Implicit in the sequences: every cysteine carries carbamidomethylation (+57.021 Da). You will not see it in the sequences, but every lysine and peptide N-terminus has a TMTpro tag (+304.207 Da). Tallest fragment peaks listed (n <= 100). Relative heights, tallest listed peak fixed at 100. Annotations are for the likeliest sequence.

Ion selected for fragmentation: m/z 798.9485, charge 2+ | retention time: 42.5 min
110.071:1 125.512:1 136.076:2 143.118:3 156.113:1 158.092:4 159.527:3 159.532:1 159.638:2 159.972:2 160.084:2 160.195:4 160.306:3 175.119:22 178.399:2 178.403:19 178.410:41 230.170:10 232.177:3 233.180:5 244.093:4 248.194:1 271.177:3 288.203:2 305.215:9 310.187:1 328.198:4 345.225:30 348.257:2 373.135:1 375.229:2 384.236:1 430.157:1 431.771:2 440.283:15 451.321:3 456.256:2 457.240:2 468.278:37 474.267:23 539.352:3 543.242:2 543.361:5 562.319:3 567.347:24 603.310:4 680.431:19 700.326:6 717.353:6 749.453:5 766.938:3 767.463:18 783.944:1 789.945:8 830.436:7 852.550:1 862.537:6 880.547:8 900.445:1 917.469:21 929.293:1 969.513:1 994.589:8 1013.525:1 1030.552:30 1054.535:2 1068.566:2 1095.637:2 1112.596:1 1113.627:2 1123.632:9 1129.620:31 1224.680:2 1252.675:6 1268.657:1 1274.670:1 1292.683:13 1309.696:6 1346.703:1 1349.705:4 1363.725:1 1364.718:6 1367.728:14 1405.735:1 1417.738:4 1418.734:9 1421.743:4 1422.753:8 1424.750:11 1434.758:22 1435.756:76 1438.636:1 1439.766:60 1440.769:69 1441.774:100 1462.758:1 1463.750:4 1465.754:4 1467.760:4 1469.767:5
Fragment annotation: b1 = 468.28; y10 = 1129.62; y3 = 345.23; y9 = 1030.55; b2 = 567.35; y4 = 474.27; y1 = 175.12; y8 = 917.47; b3 = 680.43; b4 = 767.46; a1 = 440.28; cleaved tag = 305.22; b7 = 1123.63; b6 = 994.59; b5 = 880.55; prec-H2O 2+ = 789.95; y7 = 830.44; y6 = 717.35; b9 = 1309.70; b8 = 1252.68; y6-NH3 = 700.33; b5-H2O = 862.54; b4-H2O = 749.45; y3-NH3 = 328.20; y1-NH3 = 158.09; y5 = 603.31; int(NE) = 244.09; a2 = 539.35; y2-NH3 = 271.18; y4-NH3 = 457.24; immonium Y = 136.08; y2 = 288.20; y4-H2O = 456.26; a8 = 1224.68; a7 = 1095.64; int(NEEG) = 430.16; int(NEE) = 373.14; y8-NH3 = 900.45; y10-NH3 = 1112.60; y9-NH3 = 1013.53; a5 = 852.55
Candidate: YVLSINEEGLR
Assignment confidence: 99%
Other candidates: none
PTMs: only the fixed ones; Chemical formula: C65[13C]7H118N16[15N]2O22; Theoretical neutral mass: 1595.8844 Da; Precursor error: -1.2 ppm; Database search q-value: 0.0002; Measured neutral mass: 1595.882 Da; Order taken from the database: none

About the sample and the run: The sample was obtained from Homo sapiens. The protease used was trypsin. Instrument = Orbitrap Fusion Lumos; fragmentation = HCD.